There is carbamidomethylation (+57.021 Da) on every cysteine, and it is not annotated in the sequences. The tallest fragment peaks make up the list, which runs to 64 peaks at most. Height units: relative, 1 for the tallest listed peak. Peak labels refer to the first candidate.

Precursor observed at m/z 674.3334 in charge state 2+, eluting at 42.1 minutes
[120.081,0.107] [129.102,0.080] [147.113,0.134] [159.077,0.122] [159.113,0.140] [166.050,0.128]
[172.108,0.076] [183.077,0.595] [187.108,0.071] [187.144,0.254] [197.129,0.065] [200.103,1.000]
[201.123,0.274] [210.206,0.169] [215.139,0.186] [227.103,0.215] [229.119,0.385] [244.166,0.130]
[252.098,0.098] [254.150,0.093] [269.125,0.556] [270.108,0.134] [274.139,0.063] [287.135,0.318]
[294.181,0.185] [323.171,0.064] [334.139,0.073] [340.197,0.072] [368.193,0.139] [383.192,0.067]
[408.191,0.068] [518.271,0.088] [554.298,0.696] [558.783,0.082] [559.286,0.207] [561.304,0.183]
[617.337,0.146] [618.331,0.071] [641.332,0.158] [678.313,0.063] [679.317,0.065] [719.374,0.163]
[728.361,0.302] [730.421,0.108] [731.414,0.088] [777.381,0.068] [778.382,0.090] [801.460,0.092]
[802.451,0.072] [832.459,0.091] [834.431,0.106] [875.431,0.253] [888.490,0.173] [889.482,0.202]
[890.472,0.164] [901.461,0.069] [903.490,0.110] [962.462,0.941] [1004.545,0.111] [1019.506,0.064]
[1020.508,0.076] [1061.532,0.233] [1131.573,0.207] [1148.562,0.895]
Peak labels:
| m/z | ion |
|---|---|
| 147.113 | y1 |
| 294.181 | y2 |
| 554.298 | y4 |
| 641.332 | y5 |
| 728.361 | y6 |
| 875.431 | y7 |
| 962.462 | y8 |
| 1061.532 | y9 |
| 1148.562 | y10 |
| 200.103 | b2 |
| 287.135 | b3 |
| 129.102 | y1-H2O |
| 183.077 | b2-NH3 |
| 269.125 | b3-H2O |
| 270.108 | b3-NH3 |
| 368.193 | b4-H2O |
| 172.108 | a2 |
| 159.113 | internal SV-CO |
| 187.108 | internal SV |
| 274.139 | internal SVS |
| 408.191 | internal PYF |
| 120.081 | immonium F |
Assignment: AQSVSFSSPYFK (99%)
Mods: none
Chemical formula: C63H90N14O19
Theoretical neutral mass: 1346.6507 Da
Precursor error: +1.2 ppm
Matched intensity: 57%
Bond coverage: 9 of 11
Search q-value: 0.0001
Protein's organism: Synechocystis sp.
Observed mass: 1346.652 Da
Residues whose order the peaks leave open: A1-Q2, P9-Y10
Apparently also in the isolation window: VEITAISAPGYPK (2+), giving b2 229.119, y2 244.166, y5 561.304, y7 719.374, y8 832.459, y9 903.490, y10 1004.545

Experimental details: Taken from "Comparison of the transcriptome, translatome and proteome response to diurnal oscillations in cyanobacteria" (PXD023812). Sampled organism(s): Synechocystis sp. PCC 6803 substr. GT-I. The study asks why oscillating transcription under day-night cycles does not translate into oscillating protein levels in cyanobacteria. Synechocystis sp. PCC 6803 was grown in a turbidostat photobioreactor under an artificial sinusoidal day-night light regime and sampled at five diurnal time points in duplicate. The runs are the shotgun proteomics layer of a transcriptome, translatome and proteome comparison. The proteins underwent trypsin digestion. The peptide ions were fragmented by HCD; the mass spectrometer was Q Exactive HF.